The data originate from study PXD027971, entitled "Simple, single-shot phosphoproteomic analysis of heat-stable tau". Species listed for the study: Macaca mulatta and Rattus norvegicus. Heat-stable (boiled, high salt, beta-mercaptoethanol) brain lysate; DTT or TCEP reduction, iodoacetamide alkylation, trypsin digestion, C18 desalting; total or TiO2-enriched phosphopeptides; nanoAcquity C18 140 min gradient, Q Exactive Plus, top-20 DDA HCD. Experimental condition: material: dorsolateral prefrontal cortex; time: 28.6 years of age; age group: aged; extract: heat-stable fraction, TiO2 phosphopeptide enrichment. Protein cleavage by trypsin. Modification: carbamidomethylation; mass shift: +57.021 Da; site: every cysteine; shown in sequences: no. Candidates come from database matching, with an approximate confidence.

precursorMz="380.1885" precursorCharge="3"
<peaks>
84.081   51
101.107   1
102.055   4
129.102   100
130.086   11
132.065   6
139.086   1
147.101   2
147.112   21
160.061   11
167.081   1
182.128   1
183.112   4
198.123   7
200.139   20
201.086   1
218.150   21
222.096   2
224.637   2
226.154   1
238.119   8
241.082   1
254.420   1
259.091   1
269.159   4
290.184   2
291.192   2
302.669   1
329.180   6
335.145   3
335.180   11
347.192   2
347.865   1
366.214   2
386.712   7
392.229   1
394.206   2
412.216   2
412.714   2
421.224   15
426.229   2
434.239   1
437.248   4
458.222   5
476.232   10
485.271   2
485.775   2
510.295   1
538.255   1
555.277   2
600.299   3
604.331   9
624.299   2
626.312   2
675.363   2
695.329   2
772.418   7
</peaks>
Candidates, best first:
1. AKS(+79.97)PAKEEAK (prob. 99%)
Mass error: +0.5 ppm; Explained intensity: 80%; Cleavages seen: 8 of 9; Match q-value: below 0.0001; Order not shown by the fragments: A1-K2
Ion assignments: {"147.112": "y1 +K", "218.150": "y2 +A", "347.192": "y3 +E", "476.232": "y4 +E", "604.331": "y5 +K", "302.669": "y5(2+)", "675.363": "y6 +A", "772.418": "y7 +P", "386.712": "y7(2+)", "200.139": "b2 +AK", "129.102": "y1-18", "130.086": "y1-17", "329.180": "y3-18", "458.222": "y4-18", "421.224": "y8-98(2+)", "485.271": "y9-98(2+)", "182.128": "b2-18", "183.112": "b2-17", "269.159": "b3-98", "366.214": "b4-98", "437.248": "b5-98", "412.216": "b8-98(2+)", "555.277": "internal-PAKEE", "626.312": "internal-PAKEEA", "84.081": "imm(K-17)", "101.107": "imm(K)", "102.055": "imm(E)", "412.714": "b8-98(2+) M+1", "485.775": "y9-98(2+) M+1"}